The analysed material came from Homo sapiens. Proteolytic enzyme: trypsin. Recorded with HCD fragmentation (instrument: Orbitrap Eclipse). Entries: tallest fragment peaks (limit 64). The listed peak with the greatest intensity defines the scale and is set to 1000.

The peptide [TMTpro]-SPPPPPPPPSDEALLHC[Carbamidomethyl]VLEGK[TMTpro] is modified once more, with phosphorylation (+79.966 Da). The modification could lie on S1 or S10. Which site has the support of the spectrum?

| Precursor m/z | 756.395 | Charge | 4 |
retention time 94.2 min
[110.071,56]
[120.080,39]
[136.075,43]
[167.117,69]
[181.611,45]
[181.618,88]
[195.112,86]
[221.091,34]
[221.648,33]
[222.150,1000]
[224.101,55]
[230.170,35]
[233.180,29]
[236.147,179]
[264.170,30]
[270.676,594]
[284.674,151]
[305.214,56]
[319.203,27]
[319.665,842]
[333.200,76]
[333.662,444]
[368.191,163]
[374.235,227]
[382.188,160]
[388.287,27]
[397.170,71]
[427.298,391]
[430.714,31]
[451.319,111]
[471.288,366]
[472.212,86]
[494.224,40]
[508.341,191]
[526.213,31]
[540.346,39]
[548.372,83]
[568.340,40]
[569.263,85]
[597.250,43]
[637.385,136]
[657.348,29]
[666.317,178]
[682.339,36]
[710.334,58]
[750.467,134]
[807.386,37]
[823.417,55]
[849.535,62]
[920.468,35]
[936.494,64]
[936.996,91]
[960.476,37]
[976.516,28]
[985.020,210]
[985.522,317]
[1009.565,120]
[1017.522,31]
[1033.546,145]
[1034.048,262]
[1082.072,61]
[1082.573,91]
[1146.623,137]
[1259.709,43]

Site assignment: S1 ([TMTpro]-S[Phospho]PPPPPPPPSDEALLHC[Carbamidomethyl]VLEGK[TMTpro]). There is a fit between b3 at 666.317, y15++ at 985.020 and y16++ at 1033.546 and S1, and none between b3 at 666.317, y15++ at 985.020 and y16++ at 1033.546 and S10.

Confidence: 0.99
Identified fragments:
471.288 b2-H3PO4
985.522 y15++ isotope
1034.048 y16++ isotope
985.020 y15++
508.341 y2
666.317 b3
1033.546 y16++
1146.623 y7
637.385 y3
750.467 y4
1009.565 y6
451.319 y1
1082.573 y17++ isotope
936.996 y14++ isotope
472.212 b1
569.263 b2
397.170 internal PPSD
936.494 y14++
849.535 y5
1082.072 y17++
305.214 tag ion
110.071 imm(H)
597.250 internal PPSDEA
1259.709 y8
494.224 internal PPPSD
568.340 b3-H3PO4
526.213 internal PPSDE
976.516 y15-NH3++